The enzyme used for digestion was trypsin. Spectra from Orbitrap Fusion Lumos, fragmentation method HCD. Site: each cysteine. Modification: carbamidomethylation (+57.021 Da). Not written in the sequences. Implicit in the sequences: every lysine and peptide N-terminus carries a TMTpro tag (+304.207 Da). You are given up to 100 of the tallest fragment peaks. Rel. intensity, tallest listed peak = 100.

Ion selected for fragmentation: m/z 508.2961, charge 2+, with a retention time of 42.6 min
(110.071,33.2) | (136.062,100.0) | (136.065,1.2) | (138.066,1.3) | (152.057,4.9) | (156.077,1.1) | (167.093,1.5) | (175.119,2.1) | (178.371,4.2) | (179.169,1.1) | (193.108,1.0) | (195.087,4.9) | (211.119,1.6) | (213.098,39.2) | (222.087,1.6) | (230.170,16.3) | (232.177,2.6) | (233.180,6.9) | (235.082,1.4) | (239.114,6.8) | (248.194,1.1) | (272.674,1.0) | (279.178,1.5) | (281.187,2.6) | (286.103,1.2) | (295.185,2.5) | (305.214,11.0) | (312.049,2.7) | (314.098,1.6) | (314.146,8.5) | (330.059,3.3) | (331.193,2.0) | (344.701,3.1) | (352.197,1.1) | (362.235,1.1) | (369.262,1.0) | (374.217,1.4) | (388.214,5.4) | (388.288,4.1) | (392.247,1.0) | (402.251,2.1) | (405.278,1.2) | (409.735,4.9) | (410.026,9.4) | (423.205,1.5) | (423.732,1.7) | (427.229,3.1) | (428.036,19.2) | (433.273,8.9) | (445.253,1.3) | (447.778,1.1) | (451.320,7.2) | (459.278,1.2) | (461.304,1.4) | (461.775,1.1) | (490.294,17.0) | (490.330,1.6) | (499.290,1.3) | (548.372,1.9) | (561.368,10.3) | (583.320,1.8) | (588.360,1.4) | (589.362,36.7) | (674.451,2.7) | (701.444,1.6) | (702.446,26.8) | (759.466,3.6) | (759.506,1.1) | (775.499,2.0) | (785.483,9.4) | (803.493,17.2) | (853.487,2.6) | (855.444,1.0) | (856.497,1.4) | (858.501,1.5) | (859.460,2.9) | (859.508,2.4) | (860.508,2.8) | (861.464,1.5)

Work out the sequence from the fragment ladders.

Charge 2+ and m/z 508.2961 put the neutral mass of the precursor at 1014.578 Da.

y ladder as read from the C-terminus, with water plus a proton (19.018) as the base:
y2 213.098: +194.080 = a gap consistent with G + H
y3 314.146: +101.048 = T
y4 427.229: +113.083 = L/I
y? 583.320: +156.091 = a gap consistent with R, or G + V
Whole peptide (MH+) minus the last y ion: 432.26 = Q with the terminal +304.21

b ions read from the N-terminal end; the starting point is a proton (1.007):
b1 433.273: +432.266 = Q with the terminal +304.21
b2 490.294: +57.021 = G
b3 589.362: +99.068 = V
b4 702.446: +113.084 = L/I
b5 803.493: +101.047 = T
End of the b ladder to MH+ - H2O: 194.08 = a gap consistent with G + H

These steps get as far as QGVLT<gap 194.080>, leaving the gaps open. I and L are not distinguished.

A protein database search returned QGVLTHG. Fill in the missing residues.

194.080: HG, 194.080 by calculation
Peptide mass: 1014.578 Da (calculated).

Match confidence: 0.95
Explained peaks: 110.071: imm(H) | 195.087: y2-H2O | 211.119: int. TH-CO | 213.098: y2 | 239.114: int. TH | 305.214: whole tag | 314.146: y3 | 352.197: int. LTH | 405.278: a1 | 427.229: y4 | 433.273: b1 | 461.775: b6-H2O(2+) | 490.294: b2 | 499.290: precursor-H2O(2+) | 561.368: a3 | 583.320: y6 | 589.362: b3 | 674.451: a4 | 702.446: b4 | 775.499: a5 | 785.483: b5-H2O | 803.493: b5